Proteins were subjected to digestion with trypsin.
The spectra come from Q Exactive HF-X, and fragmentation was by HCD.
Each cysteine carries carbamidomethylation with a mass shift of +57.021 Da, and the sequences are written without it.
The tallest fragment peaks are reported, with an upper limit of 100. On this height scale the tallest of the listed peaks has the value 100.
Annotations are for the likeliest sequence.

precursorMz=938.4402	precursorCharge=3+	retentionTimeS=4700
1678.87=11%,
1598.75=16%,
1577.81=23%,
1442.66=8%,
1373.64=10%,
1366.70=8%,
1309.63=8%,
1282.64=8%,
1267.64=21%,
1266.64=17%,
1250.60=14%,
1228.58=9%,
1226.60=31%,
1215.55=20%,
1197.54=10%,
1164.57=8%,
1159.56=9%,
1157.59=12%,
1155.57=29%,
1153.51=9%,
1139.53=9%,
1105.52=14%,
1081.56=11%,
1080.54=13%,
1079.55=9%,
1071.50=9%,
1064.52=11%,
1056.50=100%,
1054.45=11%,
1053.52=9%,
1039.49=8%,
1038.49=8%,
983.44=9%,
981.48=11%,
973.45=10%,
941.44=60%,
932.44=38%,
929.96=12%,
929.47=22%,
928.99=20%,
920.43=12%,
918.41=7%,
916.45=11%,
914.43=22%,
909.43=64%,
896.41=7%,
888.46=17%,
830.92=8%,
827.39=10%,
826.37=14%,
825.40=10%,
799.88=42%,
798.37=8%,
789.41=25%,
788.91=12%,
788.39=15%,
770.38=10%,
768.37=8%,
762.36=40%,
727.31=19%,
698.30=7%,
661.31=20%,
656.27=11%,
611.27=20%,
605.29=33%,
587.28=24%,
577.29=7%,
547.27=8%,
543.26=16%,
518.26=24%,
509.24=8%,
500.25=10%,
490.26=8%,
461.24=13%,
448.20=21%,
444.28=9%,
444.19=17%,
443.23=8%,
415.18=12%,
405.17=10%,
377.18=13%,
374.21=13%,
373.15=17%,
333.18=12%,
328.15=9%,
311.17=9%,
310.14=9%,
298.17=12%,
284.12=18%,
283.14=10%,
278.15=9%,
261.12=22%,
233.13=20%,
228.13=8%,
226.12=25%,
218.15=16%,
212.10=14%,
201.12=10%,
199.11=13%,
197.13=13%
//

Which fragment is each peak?
y2 +AK 218.15, y3 +D 333.18, y4 +D 448.20, y5 +V 547.27, y6 +N 661.31, y7 +T 762.36, y8 +F 909.43, y9 +F 1056.50, y10 +V 1155.57, y11 +A 1226.60, y12 +M[Oxidation] 1373.64, y14 +PQ 1598.75, y14++ 799.88, y17++ +PGE 941.44, b4 405.17, b5 +L 518.26, b6 +S 605.29, b9 +PTE 932.44, b12 +PGE 1215.55, y2-NH3 201.12, y9-H2O 1038.49, b5-H2O 500.25, b6-H2O 587.28, b9-H2O 914.43, b12-H2O 1197.54, a4 377.18, a5 490.26, internal PT 199.11, internal PQ 226.12, internal PY-CO 233.13, internal PY 261.12, internal EPG 284.12, internal LSP 298.17, internal PTE-H2O 310.14, internal PTE 328.15, internal PQM[Oxidation] 373.15, internal PYL 374.21, internal SPTE 415.18, internal PQM[Oxidation]A 444.19, internal SPYL 461.24, internal PQM[Oxidation]AV 543.26, internal PTEPGE 611.27, internal PGEPQM[Oxidation] 656.27, y9-H2O M+1 1039.49

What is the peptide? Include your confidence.
GSPYLSPTEPGEPQM[Oxidation]AVFFTNVDDAK
How sure: 99%

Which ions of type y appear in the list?
y2, y3, y4, y5, y6, y7, y8, y9, y10, y11, y12, y14 and y17.